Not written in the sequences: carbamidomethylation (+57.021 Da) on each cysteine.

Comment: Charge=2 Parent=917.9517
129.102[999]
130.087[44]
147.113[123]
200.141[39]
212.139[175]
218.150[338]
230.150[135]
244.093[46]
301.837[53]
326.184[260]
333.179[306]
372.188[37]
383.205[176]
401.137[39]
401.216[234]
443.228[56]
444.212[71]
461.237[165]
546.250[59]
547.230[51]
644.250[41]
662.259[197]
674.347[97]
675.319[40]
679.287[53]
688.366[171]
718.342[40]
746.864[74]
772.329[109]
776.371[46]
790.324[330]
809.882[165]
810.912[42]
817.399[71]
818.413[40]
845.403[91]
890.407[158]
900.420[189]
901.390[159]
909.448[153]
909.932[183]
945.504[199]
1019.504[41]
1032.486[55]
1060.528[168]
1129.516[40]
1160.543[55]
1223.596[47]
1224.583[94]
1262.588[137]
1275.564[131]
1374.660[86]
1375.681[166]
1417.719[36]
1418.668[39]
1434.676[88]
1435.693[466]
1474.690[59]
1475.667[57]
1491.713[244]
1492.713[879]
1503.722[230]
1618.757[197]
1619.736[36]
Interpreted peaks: 129.102 (y(1)-18), 130.087 (y(1)-17), 147.113 (y(1)), 200.141 (y(2)-18), 218.150 (y(2)), 326.184 (b(4)-18), 333.179 (y(3)), 372.188 (internal KEN), 383.205 (b(5)-18), 401.216 (b(5)), 443.228 (y(4)-18), 444.212 (y(4)-17), 461.237 (y(4)), 688.366 (y(6)), 817.399 (y(7)), 890.407 (b(9)), 909.448 (parent-17^2), 945.504 (y(8)), 1060.528 (y(9)), 1129.516 (b(11)-18), 1223.596 (y(10)), 1374.660 (b(13)), 1434.676 (y(12)), 1474.690 (y(13)-17), 1491.713 (y(13))
ID: GGTKGPNYDKENIQDAK
Conf.: confident
Calculated mass: 1833.8857 Da; Precursor error: +1.7 ppm; Explained intensity: 46%; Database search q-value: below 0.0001; Protein match: Phospho-2-dehydro-3-deoxyheptonate aldolase (SMACR_03269, A0A8S9A1B4); Position in protein: 241-257; Organism: Sordaria macrospora

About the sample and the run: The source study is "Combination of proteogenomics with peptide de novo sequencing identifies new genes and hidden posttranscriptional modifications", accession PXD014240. Sampled organism(s): Sordaria macrospora. Experimental condition: strain: R19027 (wild type); genotype: wild type; genome: PRJNA391581; material: mycelium; time: 7 days; medium: BMM liquid medium; method: trypsin digestion, pH 8. The peptides result from digestion with trypsin.